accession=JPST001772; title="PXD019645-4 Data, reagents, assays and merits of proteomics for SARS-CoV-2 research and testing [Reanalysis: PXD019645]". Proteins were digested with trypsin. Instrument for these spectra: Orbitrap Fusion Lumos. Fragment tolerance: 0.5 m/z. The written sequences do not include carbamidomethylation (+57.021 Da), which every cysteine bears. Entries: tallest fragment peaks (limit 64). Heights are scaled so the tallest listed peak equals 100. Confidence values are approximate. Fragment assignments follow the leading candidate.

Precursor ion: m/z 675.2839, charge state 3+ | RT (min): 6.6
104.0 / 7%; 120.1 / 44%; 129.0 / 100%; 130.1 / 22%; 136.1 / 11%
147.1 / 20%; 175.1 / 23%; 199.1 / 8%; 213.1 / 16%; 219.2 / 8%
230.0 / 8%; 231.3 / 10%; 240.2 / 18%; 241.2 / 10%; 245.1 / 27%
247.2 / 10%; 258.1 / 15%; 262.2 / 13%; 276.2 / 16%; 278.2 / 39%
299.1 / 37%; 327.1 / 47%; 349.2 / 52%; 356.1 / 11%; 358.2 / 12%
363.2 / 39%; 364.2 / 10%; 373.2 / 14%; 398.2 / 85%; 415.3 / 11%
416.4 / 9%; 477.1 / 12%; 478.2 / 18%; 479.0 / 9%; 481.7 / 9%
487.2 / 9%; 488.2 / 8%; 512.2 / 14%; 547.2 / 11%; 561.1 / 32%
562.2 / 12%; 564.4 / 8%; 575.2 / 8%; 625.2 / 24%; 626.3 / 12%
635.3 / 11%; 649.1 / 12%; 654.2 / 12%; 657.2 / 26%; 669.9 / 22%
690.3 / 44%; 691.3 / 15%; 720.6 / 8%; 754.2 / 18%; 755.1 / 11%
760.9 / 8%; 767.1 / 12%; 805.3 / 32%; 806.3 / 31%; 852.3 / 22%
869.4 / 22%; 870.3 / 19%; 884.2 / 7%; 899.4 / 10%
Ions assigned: 175.1 y1, 262.2 y2, 363.2 y3, 478.2 y4, 625.2 y5, 754.2 y6, 869.4 y7, 760.9 y12++, 884.2 y14++, 258.1 b2, 373.2 b3, 245.1 y2-NH3, 852.3 y7-NH3, 356.1 b3-NH3, 230.0 a2, 104.0 immonium M, 120.1 immonium F, 364.2 y3 M+1, 626.3 y5 M+1, 755.1 y6 M+1
Potential peptides:
1. KEDMFKDNFDEM(+15.99)DTSR, 99%
Error: -0.0 ppm | Share of listed intensity explained: 27% | Bonds covered: 10 of 15 | Residues the ladder does not order: K1-E2, F5-F9